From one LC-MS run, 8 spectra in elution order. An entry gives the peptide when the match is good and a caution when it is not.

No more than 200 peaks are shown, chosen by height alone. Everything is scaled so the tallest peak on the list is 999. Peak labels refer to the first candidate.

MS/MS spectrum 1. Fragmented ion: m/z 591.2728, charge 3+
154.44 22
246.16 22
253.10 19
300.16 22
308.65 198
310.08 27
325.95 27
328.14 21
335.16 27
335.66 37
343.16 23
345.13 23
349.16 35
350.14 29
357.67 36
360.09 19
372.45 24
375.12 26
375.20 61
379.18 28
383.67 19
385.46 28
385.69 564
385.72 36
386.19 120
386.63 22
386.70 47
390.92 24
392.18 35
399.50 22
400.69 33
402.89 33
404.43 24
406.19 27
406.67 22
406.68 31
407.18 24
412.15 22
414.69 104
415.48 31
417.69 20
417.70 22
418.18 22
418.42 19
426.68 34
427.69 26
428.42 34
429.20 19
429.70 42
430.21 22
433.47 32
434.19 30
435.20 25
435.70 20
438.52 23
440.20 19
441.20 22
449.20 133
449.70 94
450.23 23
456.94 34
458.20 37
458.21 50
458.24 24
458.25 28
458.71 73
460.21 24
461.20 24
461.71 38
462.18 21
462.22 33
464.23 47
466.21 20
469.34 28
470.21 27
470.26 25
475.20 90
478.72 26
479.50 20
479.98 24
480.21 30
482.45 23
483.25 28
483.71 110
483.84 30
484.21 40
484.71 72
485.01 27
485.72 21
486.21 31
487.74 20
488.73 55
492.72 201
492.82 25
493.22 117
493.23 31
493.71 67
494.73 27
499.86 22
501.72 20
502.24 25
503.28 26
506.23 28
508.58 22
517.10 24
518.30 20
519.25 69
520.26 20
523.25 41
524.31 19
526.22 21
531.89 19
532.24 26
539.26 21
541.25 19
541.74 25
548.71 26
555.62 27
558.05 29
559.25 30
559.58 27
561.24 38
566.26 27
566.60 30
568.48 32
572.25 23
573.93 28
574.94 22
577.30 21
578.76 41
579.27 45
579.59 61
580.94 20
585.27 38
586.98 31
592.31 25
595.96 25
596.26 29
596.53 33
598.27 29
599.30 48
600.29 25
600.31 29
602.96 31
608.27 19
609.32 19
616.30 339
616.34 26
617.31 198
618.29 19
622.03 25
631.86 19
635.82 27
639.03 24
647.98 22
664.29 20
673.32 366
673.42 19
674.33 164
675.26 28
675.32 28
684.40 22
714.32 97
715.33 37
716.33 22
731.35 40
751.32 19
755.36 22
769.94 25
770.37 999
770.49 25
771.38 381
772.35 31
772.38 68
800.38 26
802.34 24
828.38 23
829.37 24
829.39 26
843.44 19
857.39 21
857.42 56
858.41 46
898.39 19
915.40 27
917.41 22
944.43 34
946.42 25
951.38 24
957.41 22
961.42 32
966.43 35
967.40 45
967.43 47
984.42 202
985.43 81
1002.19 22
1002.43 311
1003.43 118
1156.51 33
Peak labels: y2 at 246.16, y3 at 375.20, y4 at 462.22, y5 at 519.25, y6 at 616.30, y6^2+ at 308.65, y7 at 673.32, y8 at 770.37, y8^2+ at 385.69, y9 at 857.42, y9^2+ at 429.20, y10 at 944.43, y16^2+ at 829.39, b3 at 349.16, b4 at 486.21, b5 at 599.30, b5^2+ at 300.16, b6 at 714.32, b6^2+ at 357.67, b7 at 828.38, b7^2+ at 414.69, b8 at 915.40, b8^2+ at 458.21, b9 at 1002.43, b9^2+ at 501.72, b11 at 1156.51, b11^2+ at 578.76, y15-17^2+ at 772.35, b8-17 at 898.39, b8-18^2+ at 449.20, b9-18 at 984.42, b9-18^2+ at 492.72, b10-18^2+ at 541.25, b10-17^2+ at 541.74, b12-18^2+ at 618.29, a7 at 800.38, precursor-18^3+ at 585.27, y8^2+ isotope at 386.19, y8^2+ 2nd isotope at 386.70, b8-18^2+ isotope at 449.70, b5 isotope at 600.31, y6 isotope at 617.31, y7 isotope at 674.33, b6 isotope at 715.33, b6 2nd isotope at 716.33, y8 isotope at 771.38, y8 2nd isotope at 772.38, b9-18 isotope at 985.43, b9 isotope at 1003.43
ID: (cam)-GPHHLDNSSPGPGSEAR [70%]; else GPH(cam)HLDNSSPGPGSEAR [15%]
Same sequence; the site is what is uncertain.
From protein: Ataxin-2-like protein (ATXN2L, Q8WWM7) | Residues: 383-399 | Species: Homo sapiens

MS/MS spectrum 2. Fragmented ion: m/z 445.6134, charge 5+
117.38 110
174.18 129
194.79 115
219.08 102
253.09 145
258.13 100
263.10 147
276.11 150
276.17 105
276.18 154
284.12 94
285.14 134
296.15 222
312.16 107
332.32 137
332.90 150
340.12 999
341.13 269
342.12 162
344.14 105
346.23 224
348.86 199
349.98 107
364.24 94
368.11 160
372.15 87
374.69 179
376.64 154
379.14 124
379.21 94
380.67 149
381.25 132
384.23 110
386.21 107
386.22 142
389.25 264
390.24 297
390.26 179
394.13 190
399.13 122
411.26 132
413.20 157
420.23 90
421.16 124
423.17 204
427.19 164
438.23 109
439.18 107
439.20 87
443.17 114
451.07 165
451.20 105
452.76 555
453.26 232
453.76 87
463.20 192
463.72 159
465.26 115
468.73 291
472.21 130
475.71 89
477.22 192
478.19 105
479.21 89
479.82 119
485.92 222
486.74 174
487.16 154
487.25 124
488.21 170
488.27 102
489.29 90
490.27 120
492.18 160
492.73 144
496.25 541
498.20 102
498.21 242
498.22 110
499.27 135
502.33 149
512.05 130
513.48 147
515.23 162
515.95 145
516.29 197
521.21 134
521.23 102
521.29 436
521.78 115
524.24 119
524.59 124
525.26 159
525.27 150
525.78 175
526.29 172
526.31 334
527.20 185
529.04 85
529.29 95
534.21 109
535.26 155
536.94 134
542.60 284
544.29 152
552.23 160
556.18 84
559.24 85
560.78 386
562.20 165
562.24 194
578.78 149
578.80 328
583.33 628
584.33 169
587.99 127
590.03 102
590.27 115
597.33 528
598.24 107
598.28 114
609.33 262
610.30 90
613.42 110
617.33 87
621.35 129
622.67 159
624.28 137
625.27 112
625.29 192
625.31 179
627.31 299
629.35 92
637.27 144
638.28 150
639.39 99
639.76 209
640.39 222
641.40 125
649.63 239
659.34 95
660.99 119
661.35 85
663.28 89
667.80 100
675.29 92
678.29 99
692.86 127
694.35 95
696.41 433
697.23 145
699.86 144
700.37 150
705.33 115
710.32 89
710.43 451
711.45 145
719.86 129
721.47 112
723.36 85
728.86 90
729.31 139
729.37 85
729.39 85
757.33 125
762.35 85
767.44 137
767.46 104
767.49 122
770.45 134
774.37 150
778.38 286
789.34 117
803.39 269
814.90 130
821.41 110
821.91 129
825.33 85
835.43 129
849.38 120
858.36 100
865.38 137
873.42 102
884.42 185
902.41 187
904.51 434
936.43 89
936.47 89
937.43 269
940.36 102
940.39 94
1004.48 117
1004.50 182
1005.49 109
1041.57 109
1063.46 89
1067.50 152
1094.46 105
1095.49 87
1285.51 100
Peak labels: y2 at 276.17, y3 at 389.25, y4 at 583.33, y5 at 696.41, y6 at 767.44, y6^2+ at 384.23, y7 at 904.51, y7^2+ at 452.76, y8 at 1041.57, y8^2+ at 521.29, y9^2+ at 578.80, y9^3+ at 386.21, y11^2+ at 692.86, y12^3+ at 485.92, y13^2+ at 821.41, y16^3+ at 660.99, b9^2+ at 477.22, b13^2+ at 729.31, y10-18^2+ at 627.31, y12-17^2+ at 719.86, y7^2+ isotope at 453.26, y7^2+ 2nd isotope at 453.76, y8^2+ isotope at 521.78, y4 isotope at 584.33, y13^2+ isotope at 821.91
ID: SGVSDHWALDDHHALH(cam)LTR [40%]

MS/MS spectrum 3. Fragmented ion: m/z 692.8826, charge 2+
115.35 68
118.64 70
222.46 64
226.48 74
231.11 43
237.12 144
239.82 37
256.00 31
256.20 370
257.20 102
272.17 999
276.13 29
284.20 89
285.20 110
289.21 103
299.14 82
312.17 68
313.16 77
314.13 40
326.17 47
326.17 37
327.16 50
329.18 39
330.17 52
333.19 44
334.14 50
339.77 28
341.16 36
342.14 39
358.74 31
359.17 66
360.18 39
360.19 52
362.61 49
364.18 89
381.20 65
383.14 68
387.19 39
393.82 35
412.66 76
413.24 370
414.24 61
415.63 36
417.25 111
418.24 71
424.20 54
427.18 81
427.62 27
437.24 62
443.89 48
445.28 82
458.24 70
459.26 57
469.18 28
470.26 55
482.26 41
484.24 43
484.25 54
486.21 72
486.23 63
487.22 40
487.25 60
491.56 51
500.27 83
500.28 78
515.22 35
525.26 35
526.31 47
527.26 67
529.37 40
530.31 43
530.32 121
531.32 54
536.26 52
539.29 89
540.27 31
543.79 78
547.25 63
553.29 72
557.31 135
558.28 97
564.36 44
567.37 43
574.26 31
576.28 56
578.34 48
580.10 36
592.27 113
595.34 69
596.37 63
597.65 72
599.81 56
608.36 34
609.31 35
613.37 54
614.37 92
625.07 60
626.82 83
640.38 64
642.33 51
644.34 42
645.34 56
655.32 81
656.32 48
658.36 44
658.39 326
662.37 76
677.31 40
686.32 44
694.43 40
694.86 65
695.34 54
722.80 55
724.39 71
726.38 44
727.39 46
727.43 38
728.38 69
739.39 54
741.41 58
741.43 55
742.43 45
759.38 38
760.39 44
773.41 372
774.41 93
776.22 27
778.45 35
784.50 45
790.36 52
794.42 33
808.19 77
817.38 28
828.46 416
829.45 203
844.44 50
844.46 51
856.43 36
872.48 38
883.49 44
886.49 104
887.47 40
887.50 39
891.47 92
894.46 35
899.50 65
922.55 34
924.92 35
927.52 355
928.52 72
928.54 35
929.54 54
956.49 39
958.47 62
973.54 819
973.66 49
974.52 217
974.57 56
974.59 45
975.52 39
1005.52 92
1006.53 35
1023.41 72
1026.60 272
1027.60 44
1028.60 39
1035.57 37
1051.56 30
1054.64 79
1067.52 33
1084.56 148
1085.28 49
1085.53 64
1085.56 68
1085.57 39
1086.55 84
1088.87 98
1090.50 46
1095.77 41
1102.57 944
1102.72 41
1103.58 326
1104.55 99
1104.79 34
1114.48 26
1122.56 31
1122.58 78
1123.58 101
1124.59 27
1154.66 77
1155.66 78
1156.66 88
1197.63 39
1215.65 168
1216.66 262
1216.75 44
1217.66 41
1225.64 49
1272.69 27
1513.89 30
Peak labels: y2 at 272.17, y3 at 387.19, y4 at 500.28, y5 at 613.37, y6 at 741.43, y7 at 828.46, y8 at 927.52, y9 at 1026.60, y10 at 1154.66, b2 at 231.11, b3 at 359.17, b4 at 458.24, b5 at 557.31, b6 at 644.34, y6-17 at 724.39, b3-18 at 341.16, b3-17 at 342.14, b5-18 at 539.29, internal SQL at 329.18, y6 isotope at 742.43, y7 isotope at 829.45, y9 isotope at 1027.60, y9 2nd isotope at 1028.60, y10 isotope at 1155.66, y10 2nd isotope at 1156.66
ID: VMQVVSQLLDPR [99%]
PTMs: none | Chemical formula: C60H105N17O18S | Bond coverage: 9 of 11 | From protein: Importin-9 (IPO9, Q96P70) | Residues: 743-754 | Species: Homo sapiens

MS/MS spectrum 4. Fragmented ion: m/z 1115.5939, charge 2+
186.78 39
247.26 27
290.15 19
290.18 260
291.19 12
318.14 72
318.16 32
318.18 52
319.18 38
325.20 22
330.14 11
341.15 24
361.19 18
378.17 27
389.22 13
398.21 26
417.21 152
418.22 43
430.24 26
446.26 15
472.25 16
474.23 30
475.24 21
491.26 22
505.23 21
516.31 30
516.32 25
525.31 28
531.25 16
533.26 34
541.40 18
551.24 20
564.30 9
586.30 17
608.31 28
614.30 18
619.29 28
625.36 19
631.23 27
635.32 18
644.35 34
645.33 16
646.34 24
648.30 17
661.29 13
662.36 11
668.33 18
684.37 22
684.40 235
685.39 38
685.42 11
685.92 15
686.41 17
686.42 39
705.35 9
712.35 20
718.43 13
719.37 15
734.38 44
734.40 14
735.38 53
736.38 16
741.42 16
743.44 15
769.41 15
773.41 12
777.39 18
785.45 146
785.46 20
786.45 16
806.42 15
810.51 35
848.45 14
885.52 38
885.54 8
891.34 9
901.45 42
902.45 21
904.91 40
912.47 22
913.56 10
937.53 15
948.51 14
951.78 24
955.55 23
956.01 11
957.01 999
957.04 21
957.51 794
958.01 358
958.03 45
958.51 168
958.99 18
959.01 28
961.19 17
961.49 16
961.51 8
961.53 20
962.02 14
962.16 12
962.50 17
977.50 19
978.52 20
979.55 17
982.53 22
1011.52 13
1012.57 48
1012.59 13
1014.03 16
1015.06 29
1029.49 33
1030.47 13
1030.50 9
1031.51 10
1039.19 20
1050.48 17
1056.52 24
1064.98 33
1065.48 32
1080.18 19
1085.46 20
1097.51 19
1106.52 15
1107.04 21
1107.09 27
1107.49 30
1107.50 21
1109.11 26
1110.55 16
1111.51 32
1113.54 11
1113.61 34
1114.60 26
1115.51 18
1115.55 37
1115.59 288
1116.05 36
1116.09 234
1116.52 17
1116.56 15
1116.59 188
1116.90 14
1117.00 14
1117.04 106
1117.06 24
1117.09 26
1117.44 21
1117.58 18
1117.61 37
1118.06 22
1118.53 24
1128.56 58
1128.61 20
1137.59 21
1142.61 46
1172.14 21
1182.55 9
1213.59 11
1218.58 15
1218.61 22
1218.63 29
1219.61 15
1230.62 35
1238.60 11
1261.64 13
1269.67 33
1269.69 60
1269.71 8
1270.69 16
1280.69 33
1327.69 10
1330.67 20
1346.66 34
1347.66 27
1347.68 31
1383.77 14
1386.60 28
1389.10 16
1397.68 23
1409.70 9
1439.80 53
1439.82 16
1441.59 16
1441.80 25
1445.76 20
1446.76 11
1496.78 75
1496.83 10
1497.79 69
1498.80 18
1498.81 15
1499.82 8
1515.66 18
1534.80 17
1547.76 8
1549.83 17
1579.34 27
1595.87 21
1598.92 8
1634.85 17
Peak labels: y5 at 516.32, y7 at 684.40, y8 at 785.45, y10 at 955.55, y11 at 1012.57, y13 at 1269.67, y15 at 1439.80, y16 at 1496.78, y17 at 1595.87, y20^2+ at 957.01, b2 at 318.18, b4 at 472.25, b5 at 635.32, b6 at 734.38, b9 at 961.53, b11 at 1218.61, b13 at 1346.66, b14 at 1445.76, y10-18 at 937.53, y20-17^2+ at 948.51, b7-18 at 773.41, a2 at 290.18, precursor-17^2+ at 1107.09, precursor^2+ at 1115.59, internal PGY at 318.14, internal PGYV at 417.21, internal PGYVG at 474.23, internal PGYVGG at 531.25, a2 isotope at 291.19, internal PGYV isotope at 418.22, y8 isotope at 786.45, y20^2+ isotope at 957.51, y20^2+ 2nd isotope at 958.01, y20^2+ 3rd isotope at 958.51, precursor^2+ isotope at 1116.09, precursor^2+ 2nd isotope at 1116.59, b11 isotope at 1219.61, b13 isotope at 1347.66, b14 isotope at 1446.76, y16 isotope at 1497.79, y16 2nd isotope at 1498.80
ID: (cam)-FLPGYVGGIQEGAVTPAGVVNK [70%]

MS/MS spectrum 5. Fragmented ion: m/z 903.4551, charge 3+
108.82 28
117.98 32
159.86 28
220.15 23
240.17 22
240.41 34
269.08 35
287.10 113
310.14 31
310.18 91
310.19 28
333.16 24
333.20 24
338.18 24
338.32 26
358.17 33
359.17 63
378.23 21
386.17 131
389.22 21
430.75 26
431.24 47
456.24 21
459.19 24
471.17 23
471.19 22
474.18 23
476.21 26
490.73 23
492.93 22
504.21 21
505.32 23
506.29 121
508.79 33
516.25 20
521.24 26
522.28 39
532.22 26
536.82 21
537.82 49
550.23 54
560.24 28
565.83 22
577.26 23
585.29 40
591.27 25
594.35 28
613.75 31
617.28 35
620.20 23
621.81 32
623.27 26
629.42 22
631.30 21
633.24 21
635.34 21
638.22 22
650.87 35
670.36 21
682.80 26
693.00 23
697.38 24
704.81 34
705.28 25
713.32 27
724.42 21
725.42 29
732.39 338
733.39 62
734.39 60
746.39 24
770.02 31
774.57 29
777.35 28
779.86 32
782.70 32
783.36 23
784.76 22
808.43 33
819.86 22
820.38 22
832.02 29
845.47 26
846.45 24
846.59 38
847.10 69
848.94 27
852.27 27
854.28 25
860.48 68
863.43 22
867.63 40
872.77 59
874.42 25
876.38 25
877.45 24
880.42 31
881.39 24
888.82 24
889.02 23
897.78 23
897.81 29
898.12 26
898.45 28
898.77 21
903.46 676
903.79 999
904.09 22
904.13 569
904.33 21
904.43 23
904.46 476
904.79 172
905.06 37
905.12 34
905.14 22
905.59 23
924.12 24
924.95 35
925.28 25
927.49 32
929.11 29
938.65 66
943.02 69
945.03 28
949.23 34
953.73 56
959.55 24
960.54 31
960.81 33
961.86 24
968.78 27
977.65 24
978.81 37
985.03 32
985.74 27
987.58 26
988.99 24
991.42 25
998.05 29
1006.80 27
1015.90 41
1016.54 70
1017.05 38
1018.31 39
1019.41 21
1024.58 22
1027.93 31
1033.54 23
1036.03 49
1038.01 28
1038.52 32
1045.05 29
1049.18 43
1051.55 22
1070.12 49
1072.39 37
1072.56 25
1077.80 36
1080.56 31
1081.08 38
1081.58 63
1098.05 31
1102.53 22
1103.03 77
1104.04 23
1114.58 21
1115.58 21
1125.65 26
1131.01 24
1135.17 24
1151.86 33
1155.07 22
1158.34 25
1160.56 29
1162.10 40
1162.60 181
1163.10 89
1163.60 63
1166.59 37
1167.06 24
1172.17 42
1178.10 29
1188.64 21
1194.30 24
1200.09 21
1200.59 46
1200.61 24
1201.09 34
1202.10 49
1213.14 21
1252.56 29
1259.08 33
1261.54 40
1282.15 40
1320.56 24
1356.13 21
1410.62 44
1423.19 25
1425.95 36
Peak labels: y2 at 310.18, y4 at 506.29, y5 at 635.34, y6 at 732.39, y7 at 860.48, y7^2+ at 430.75, y8 at 959.55, y9^2+ at 536.82, y10^2+ at 594.35, y11^2+ at 650.87, y12^2+ at 724.42, y14^2+ at 845.47, y17^2+ at 1080.56, y18^2+ at 1162.10, b3 at 287.10, b4 at 386.17, b8 at 1019.41, b10 at 1261.54, b11^2+ at 704.81, b15^2+ at 924.95, b16^2+ at 988.99, b20^2+ at 1200.09, b3-18 at 269.08, a8 at 991.42, precursor-17^3+ at 897.78, precursor^3+ at 903.46, y6 isotope at 733.39, y6 2nd isotope at 734.39, precursor-17^3+ isotope at 898.12, precursor^3+ isotope at 903.79, precursor^3+ 2nd isotope at 904.13, precursor^3+ 3rd isotope at 904.46, b20^2+ isotope at 1200.59, b20^2+ 2nd isotope at 1201.09
ID: GDNVYEFH(cam)LEFLDLVKPEPVYK [60%]; else GDNVYE(cam)FHLEFLDLVKPEPVYK [10%]
Same sequence; the site is what is uncertain.

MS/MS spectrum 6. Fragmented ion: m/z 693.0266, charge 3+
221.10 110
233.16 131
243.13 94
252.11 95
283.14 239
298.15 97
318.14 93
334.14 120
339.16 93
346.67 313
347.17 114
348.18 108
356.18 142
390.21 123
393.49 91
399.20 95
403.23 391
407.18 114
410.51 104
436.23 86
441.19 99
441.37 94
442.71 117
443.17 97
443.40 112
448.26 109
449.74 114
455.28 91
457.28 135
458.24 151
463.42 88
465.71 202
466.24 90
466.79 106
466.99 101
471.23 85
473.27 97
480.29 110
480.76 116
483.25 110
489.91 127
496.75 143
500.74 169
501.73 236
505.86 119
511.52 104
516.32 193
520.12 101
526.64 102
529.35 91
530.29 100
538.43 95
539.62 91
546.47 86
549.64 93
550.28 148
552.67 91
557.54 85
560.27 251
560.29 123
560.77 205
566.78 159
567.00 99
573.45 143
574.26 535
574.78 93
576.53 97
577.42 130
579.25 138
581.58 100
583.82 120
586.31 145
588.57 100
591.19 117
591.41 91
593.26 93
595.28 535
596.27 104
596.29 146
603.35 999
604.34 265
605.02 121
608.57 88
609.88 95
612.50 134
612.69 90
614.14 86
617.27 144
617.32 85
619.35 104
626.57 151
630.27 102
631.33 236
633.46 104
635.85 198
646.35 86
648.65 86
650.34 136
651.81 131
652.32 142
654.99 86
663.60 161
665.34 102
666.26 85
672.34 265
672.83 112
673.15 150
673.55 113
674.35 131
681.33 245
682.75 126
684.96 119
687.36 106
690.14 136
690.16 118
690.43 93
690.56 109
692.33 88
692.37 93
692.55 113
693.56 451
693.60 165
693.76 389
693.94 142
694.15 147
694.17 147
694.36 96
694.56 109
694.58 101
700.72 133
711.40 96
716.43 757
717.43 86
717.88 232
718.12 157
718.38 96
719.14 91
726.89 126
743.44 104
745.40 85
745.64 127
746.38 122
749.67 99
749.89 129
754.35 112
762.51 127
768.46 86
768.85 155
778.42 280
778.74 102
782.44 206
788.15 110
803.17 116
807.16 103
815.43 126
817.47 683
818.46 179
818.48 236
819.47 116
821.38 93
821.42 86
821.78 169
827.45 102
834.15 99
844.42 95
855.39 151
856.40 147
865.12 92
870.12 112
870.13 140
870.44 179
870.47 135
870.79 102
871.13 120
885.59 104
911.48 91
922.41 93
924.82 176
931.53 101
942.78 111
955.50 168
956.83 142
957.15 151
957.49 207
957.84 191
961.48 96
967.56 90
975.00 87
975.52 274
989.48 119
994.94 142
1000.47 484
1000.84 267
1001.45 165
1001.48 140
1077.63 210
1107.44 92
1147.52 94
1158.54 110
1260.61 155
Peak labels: y3 at 403.23, y4 at 516.32, y5 at 603.35, y6 at 716.43, y7 at 817.47, y9 at 1077.63, y18^2+ at 975.00, b6 at 652.32, b10 at 1000.47, b10^2+ at 500.74, b11 at 1147.52, b11^2+ at 574.26, b12 at 1260.61, b13^2+ at 681.33, y5-17 at 586.31, y8-17^2+ at 457.28, b13-18^2+ at 672.34, precursor-17^3+ at 687.36, y5 isotope at 604.34, y6 isotope at 717.43, b10 isotope at 1001.48
ID: (cam)-APFAAHGYGAFLTLSILDR [55%]; else APFAAH(cam)GYGAFLTLSILDR [15%]
Same sequence; the site is what is uncertain.

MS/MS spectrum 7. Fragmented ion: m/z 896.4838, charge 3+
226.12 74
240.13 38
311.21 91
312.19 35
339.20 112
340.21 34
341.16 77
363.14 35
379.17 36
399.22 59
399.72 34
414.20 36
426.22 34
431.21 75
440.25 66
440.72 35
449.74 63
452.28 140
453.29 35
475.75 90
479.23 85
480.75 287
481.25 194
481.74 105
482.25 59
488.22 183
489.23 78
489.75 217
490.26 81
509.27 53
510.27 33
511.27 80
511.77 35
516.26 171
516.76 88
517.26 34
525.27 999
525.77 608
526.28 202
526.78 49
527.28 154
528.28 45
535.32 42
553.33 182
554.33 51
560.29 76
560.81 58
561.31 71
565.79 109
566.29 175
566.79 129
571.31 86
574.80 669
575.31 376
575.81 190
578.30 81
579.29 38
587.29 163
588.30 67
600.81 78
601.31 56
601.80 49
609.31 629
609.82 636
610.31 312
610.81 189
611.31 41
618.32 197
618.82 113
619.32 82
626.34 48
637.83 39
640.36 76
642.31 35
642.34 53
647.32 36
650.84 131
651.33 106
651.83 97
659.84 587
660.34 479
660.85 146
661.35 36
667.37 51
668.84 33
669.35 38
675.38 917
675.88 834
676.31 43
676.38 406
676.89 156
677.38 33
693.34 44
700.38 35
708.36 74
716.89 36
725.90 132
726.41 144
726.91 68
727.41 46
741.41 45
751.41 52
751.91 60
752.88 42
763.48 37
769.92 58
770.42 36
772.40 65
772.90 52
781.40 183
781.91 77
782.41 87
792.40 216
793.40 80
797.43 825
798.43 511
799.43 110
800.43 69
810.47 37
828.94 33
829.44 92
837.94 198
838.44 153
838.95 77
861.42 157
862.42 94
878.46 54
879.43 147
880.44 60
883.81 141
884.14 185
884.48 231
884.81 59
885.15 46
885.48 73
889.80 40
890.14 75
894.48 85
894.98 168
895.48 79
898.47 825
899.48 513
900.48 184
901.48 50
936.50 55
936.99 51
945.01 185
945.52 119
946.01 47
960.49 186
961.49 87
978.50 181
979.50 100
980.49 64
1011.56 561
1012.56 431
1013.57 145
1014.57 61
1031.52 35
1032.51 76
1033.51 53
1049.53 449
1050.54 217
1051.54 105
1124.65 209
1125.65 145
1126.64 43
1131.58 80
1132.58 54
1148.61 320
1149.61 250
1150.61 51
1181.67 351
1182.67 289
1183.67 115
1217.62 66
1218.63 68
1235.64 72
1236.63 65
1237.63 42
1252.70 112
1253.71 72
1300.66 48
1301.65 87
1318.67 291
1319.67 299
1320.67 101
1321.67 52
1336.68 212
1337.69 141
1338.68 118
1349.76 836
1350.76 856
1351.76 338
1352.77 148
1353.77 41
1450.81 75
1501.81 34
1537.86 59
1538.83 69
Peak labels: no assignments
ID: none found

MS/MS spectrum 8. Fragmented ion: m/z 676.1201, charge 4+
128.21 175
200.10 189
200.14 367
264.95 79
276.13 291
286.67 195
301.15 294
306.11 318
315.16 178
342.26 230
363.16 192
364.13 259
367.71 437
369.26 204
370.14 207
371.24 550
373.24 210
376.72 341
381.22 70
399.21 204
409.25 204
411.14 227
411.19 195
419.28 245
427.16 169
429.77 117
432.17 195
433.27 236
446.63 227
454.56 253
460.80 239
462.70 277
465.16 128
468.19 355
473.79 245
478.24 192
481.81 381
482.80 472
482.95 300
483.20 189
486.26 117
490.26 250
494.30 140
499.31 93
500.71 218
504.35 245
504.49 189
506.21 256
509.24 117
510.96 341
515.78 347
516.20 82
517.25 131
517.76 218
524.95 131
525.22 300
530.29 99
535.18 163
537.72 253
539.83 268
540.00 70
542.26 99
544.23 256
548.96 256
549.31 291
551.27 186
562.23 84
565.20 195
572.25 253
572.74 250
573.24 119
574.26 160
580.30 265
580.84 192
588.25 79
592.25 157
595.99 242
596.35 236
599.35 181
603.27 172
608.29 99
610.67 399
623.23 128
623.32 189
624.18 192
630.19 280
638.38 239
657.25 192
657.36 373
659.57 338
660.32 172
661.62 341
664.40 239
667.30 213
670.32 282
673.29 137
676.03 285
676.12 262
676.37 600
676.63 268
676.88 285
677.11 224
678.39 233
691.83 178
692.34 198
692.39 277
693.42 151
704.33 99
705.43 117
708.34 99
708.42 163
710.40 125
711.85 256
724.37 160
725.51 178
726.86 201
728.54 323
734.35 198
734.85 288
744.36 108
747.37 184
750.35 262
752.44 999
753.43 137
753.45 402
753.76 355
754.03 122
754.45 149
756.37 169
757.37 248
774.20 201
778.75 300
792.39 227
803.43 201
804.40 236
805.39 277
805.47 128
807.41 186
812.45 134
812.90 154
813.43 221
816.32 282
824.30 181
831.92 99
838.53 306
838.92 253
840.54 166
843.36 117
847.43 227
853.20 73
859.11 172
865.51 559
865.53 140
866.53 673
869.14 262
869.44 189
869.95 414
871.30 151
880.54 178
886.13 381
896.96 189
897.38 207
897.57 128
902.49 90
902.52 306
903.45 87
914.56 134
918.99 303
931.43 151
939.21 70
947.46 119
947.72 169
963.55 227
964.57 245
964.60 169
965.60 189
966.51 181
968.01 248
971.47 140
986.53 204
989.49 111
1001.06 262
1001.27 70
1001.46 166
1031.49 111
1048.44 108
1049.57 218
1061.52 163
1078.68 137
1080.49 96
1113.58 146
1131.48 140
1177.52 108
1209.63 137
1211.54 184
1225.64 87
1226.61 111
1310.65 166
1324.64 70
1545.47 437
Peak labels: no assignments
ID: no peptide assigned

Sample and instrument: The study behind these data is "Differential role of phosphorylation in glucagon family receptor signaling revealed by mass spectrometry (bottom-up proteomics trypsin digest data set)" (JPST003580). The analysed material came from Homo sapiens. The study asks which C-terminal tail residues of glucagon-family class B1 GPCRs (GCGR, GIPR, GLP-1R) become phosphorylated after agonist stimulation. In this bottom-up dataset, HEK293-derived cells transiently expressing FLAG-tagged GCGR or GIPR were stimulated for 10 min with 1 µM native peptide agonist or DMSO vehicle. In a further GCGR experiment, cells were treated with a biotinylated agonist or antagonist and the receptor was enriched on streptavidin. Receptors were immunoprecipitated or enriched and digested with trypsin for phosphopeptide quantification. Recorded for this sample: strain: FreeStyle 293-F; material: cells; treatment: vehicle (DMSO); time: 10 min. Enzymatic digestion was performed using trypsin.